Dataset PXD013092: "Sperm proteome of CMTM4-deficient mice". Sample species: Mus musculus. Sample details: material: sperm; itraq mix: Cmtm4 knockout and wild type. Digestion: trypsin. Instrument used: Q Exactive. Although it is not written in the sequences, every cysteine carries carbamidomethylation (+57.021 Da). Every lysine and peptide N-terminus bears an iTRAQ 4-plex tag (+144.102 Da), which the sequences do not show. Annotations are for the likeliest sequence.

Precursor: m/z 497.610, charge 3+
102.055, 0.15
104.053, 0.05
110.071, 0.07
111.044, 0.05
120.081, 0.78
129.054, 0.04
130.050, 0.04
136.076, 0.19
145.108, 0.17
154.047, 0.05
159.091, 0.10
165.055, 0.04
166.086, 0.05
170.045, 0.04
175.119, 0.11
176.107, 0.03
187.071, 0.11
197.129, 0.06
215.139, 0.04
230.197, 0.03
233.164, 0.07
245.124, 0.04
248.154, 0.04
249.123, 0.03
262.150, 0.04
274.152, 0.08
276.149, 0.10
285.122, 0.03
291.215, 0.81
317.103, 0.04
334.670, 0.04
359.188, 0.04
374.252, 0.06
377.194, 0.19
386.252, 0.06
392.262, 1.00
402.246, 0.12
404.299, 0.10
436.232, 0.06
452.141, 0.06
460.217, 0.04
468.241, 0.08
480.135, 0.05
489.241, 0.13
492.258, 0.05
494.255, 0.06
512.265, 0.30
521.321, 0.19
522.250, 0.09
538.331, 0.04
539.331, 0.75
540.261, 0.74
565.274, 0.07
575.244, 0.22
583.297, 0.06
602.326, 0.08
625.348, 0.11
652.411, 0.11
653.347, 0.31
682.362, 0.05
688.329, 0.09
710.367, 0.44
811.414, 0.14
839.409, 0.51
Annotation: 102.055 = imm(E), 104.053 = imm(M), 120.081 = imm(F), 136.076 = imm(Y), 145.108 = tag ion, 187.071 = internal GE, 248.154 = a1, 249.123 = internal FT, 276.149 = b1, 291.215 = y1, 359.188 = b2-H2O, 374.252 = y2-H2O, 377.194 = b2, 392.262 = y2, 512.265 = a3, 521.321 = y3-H2O, 522.250 = b3-H2O, 539.331 = y3, 540.261 = b3, 625.348 = a4, 652.411 = y4, 653.347 = b4, 710.367 = b5, 811.414 = a6, 839.409 = b6
Proposed peptide: MTYIGEIFTK (confidence 99%)
Bond coverage: 9 of 9
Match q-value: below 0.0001
Measured neutral mass: 1489.808 Da